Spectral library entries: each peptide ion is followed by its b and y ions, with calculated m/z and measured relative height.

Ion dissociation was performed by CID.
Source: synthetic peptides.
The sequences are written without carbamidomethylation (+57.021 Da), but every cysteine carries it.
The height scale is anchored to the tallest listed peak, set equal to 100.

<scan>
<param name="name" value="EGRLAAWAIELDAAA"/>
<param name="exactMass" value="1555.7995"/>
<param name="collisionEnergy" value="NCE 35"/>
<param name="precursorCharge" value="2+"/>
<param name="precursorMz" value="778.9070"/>
<masses>232.129 343.172 347.156 428.227 456.257 460.240 484.769 527.294 549.291 589.283 598.331 605.833 663.346 698.865 702.367 714.386 734.383 773.404 784.410 855.447 959.483 968.531 1030.520 1097.574 1101.557 1210.658 1214.642 1325.685 1370.743 1396.722</masses>
<heights>1 2 2 1 2 4 3 7 9 15 13 12 25 85 9 5 100 1 8 13 9 41 4 17 1 19 1 6 1 2</heights>
<label>"y3" "b3" "y4" "b8 2+" "b4" "y5" "b9 2+" "b5" "b10 2+" "y6" "b6" "b11 2+" "b12 2+" "b13 2+" "y7" "y14 2+" "b14 2+" "y8" "b7" "b8" "y9" "b9" "y10" "b10" "y11" "b11" "y12" "b12" "y13" "b13"</label>
</scan>

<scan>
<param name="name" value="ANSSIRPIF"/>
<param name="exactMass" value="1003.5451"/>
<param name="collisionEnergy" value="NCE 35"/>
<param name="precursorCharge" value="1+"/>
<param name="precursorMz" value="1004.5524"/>
<masses>360.151 376.223 473.235 532.324 629.337 645.408 726.389 732.440 819.472 839.473 933.515</masses>
<heights>1 7 4 6 100 10 4 8 11 62 2</heights>
<label>"b4" "y3" "b5" "y4" "b6" "y5" "b7" "y6" "y7" "b8" "y8"</label>
</scan>

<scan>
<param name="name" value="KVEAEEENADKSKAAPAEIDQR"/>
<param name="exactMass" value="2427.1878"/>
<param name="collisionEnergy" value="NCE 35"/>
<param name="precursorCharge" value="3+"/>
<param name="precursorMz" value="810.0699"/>
<masses>266.148 279.150 303.178 343.671 357.213 366.188 408.193 414.714 418.204 428.250 450.233 465.214 531.289 557.293 558.246 593.315 622.294 657.362 660.331 665.810 686.336 714.876 729.857 731.368 750.394 765.376 800.894 815.378 828.421 849.421 871.937 899.458 929.421 936.458 949.461 970.495 1000.458 1000.980 1036.498 1063.516 1098.590 1101.019 1115.485 1127.545 1150.554 1185.622 1243.580 1313.717 1330.612 1428.744 1458.707 1499.781 1529.744 1600.781</masses>
<heights>1 1 40 1 2 1 1 4 2 3 2 1 6 4 2 8 1 23 2 6 7 3 43 9 5 20 96 2 67 2 8 27 5 10 8 39 11 11 21 100 9 20 22 2 23 6 6 3 2 1 1 1 1 2</heights>
<label>"y4 2+" "b5 2+" "y2" "b6 2+" "b3" "y6 2+" "b7 2+" "y7 2+" "y3" "b4" "y8 2+" "b8 2+" "y4" "b5" "b10 2+" "y11 2+" "b11 2+" "y12 2+" "y5" "b12 2+" "b6" "y13 2+" "b13 2+" "y6" "y14 2+" "b14 2+" "b15 2+" "b7" "y7" "b16 2+" "y16 2+" "y8" "b8" "y17 2+" "b18 2+" "y9" "b9" "y18 2+" "y19 2+" "b20 2+" "y10" "y20 2+" "b10" "b21 2+" "y21 2+" "y11" "b11" "y12" "b12" "y13" "b13" "y14" "b14" "b15"</label>
</scan>

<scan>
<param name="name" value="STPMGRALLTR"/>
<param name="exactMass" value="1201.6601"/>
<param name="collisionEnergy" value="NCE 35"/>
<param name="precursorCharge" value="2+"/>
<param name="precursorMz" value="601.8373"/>
<masses>175.119 189.087 276.167 286.140 287.190 351.174 365.240 389.251 393.751 407.716 417.180 459.271 464.258 474.202 502.335 507.797 514.781 558.321 573.372 630.303 701.340 729.473 786.494 814.424 917.535 927.508 1014.588 1028.556</masses>
<heights>15 4 9 4 1 1 2 10 7 1 2 4 4 7 12 100 4 30 50 13 4 2 6 12 2 19 5 40</heights>
<label>"y1" "b2" "y2" "b3" "y5 2+" "b7 2+" "y6 2+" "y3" "y7 2+" "b8 2+" "b4" "y8 2+" "b9 2+" "b5" "y4" "y9 2+" "b10 2+" "y10 2+" "y5" "b6" "b7" "y6" "y7" "b8" "y8" "b9" "y9" "b10"</label>
</scan>

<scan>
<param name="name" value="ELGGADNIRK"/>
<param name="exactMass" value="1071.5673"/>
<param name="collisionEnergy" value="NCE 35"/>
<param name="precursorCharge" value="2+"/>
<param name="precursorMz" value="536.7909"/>
<masses>243.134 300.155 303.214 323.188 357.177 358.706 387.217 415.728 428.214 463.738 472.270 530.341 543.241 645.368 657.284 716.405 770.368 773.426 830.448 926.469 943.532</masses>
<heights>5 1 8 1 2 3 9 100 2 2 53 54 1 26 1 9 1 12 61 11 1</heights>
<label>"b2" "b3" "y2" "y5 2+" "b4" "y6 2+" "y7 2+" "y8 2+" "b5" "b9 2+" "y9 2+" "y4" "b6" "y5" "b7" "y6" "b8" "y7" "y8" "b9" "y9"</label>
</scan>

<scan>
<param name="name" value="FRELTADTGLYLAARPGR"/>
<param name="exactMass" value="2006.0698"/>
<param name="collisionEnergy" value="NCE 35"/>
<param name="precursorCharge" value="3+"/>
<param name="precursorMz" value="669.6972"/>
<masses>217.113 232.140 243.151 278.669 304.177 314.188 324.179 329.193 370.730 417.211 433.219 452.262 467.735 485.294 496.246 508.804 537.314 546.303 552.788 556.331 587.838 627.369 634.320 645.352 647.351 680.870 690.862 718.388 726.380 740.453 787.936 833.415 839.949 852.457 888.476 903.516 916.986 930.508 934.463 991.484 1016.600 1073.621 1104.568 1174.669 1267.632 1289.696 1360.733 1380.716 1451.753 1522.790</masses>
<heights>1 1 1 1 3 1 1 11 2 1 2 6 1 2 4 3 3 2 3 6 100 10 7 7 4 6 1 2 1 7 18 46 25 34 2 5 13 2 1 9 1 1 10 1 5 1 1 1 1 1</heights>
<label>"b3 2+" "y2" "y4 2+" "y5 2+" "b2" "y6 2+" "b5 2+" "y3" "y7 2+" "b7 2+" "b3" "y8 2+" "b8 2+" "y4" "b9 2+" "y9 2+" "y10 2+" "b4" "b10 2+" "y5" "y11 2+" "y6" "b11 2+" "y12 2+" "b5" "y13 2+" "b12 2+" "b6" "b13 2+" "y7" "y15 2+" "b7" "b15 2+" "y16 2+" "b16 2+" "y8" "b17 2+" "y17 2+" "b8" "b9" "y9" "y10" "b10" "y11" "b11" "y12" "y13" "b12" "b13" "b14"</label>
</scan>

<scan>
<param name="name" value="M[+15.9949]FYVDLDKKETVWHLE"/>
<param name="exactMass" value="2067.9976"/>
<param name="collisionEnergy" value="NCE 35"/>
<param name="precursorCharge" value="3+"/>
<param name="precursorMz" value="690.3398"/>
<masses>261.145 295.111 342.179 392.703 398.203 457.224 458.174 514.742 521.272 557.243 578.789 584.283 585.319 642.833 643.310 672.270 683.351 699.375 743.368 756.888 784.399 785.354 806.422 836.408 887.954 900.381 904.937 913.441 961.479 961.488 1028.476 1041.536 1156.571 1169.631 1284.658 1386.661 1397.742 1485.729 1512.769</masses>
<heights>5 10 1 1 6 1 19 2 9 6 5 16 41 8 12 35 2 13 7 23 12 9 47 16 100 10 32 12 26 26 3 4 1 1 1 1 1 1 1</heights>
<label>"y2" "b2" "y5 2+" "y6 2+" "y3" "y7 2+" "b3" "b8 2+" "y8 2+" "b4" "b9 2+" "y4" "y9 2+" "y10 2+" "b10 2+" "b5" "y5" "y11 2+" "b12 2+" "y12 2+" "y6" "b6" "y13 2+" "b13 2+" "y14 2+" "b7" "b14 2+" "y7" "b15 2+" "y15 2+" "b8" "y8" "b9" "y9" "y10" "b11" "y11" "b12" "y12"</label>
</scan>

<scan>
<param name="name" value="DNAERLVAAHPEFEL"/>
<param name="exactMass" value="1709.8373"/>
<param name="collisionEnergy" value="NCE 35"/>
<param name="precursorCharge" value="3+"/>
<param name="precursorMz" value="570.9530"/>
<masses>230.077 261.145 293.633 301.114 350.175 399.709 408.213 421.706 430.157 435.227 457.224 470.746 506.759 537.255 539.275 586.258 587.802 634.308 641.351 652.323 699.342 725.857 741.391 771.367 790.379 798.410 798.412 842.404 869.448 913.441 940.485 1012.510 1077.544 1125.594</masses>
<heights>1 1 1 1 1 3 1 1 1 1 1 1 2 1 2 1 1 1 1 3 1 13 2 1 100 1 1 1 1 2 1 1 1 1</heights>
<label>"b2" "y2" "b5 2+" "b3" "b6 2+" "b7 2+" "y3" "y7 2+" "b4" "b8 2+" "y8 2+" "b9 2+" "y9 2+" "y4" "b10 2+" "b5" "b11 2+" "y5" "y11 2+" "b12 2+" "b6" "b13 2+" "y13 2+" "y6" "b14 2+" "b7" "y14 2+" "y7" "b8" "y8" "b9" "y9" "b10" "y10"</label>
</scan>